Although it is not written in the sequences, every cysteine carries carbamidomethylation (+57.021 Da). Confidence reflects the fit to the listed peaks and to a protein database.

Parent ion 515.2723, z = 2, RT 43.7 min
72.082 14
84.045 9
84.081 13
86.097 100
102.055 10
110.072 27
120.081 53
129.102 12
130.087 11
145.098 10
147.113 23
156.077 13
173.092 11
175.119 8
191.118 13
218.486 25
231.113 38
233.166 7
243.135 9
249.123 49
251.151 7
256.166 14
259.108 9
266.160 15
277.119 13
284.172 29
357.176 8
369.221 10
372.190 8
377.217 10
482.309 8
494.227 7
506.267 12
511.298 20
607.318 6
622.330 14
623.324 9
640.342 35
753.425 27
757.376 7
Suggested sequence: EFLENLHK [0.99]
Mods: none
Monoisotopic mass: 1028.5291 Da
Precursor mass error: +0.9 ppm
Cleavages seen: 5 of 7
From protein: ATP synthase F1 subunit epsilon (BcDNA:RE33866, Q0E8X8)
Residues: 100-107
Species: Drosophila melanogaster
Measured neutral mass: 1028.530 Da
Interpreted peaks: immonium E-H2O 84.045, immonium K-NH3 84.081, immonium L/I 86.097, a1 102.055, immonium H 110.072, immonium F 120.081, y1-H2O 129.102, y1-NH3 130.087, y1 147.113, internal LE 243.135, a2 249.123, internal LH 251.151, b2-H2O 259.108, y2-H2O 266.160, b2 277.119, y2 284.172, internal LEN 357.176, b3-H2O 372.190, y6^2 377.217, precursor-H2O^2 506.267, y4 511.298, y5-H2O 622.330, y5 640.342, y6 753.425

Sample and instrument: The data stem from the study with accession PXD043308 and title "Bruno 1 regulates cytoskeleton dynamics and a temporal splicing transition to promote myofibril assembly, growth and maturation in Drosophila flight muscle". Sampled organism(s): Drosophila melanogaster. Recorded for this sample: material: flight muscle. Enzyme used for proteolysis: trypsin. Data were collected with HCD fragmentation on Q Exactive HF.